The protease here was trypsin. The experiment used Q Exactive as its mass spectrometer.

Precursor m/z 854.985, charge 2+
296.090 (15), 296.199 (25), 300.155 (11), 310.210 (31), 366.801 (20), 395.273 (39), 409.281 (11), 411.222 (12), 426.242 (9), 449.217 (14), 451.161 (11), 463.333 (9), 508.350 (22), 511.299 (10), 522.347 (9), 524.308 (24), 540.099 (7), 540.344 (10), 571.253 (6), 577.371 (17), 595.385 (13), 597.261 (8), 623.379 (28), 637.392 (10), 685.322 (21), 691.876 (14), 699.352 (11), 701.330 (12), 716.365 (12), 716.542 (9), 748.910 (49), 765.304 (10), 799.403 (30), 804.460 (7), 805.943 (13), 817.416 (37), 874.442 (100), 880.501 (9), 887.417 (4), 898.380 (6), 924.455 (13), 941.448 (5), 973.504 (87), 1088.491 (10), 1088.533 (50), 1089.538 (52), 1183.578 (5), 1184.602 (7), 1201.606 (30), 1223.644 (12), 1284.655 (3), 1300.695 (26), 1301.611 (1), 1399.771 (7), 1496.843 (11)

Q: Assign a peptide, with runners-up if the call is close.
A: VLPVVIDVGTNNEALR
P(correct): 0.99

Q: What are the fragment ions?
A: 296.199 int(PVV), 310.210 b3, 409.281 b4, 508.350 b5, 524.308 int(PVVID), 623.379 int(PVVIDV), 691.876 y13-NH3 2+, 699.352 y6-NH3, 716.365 y6, 748.910 y14 2+, 799.403 y7-H2O, 817.416 y7, 874.442 y8, 973.504 y9, 1088.533 y10, 1089.538 y10 isotope, 1184.602 y11-NH3, 1201.606 y11, 1300.695 y12, 1399.771 y13

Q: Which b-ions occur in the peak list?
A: b3, b4 and b5.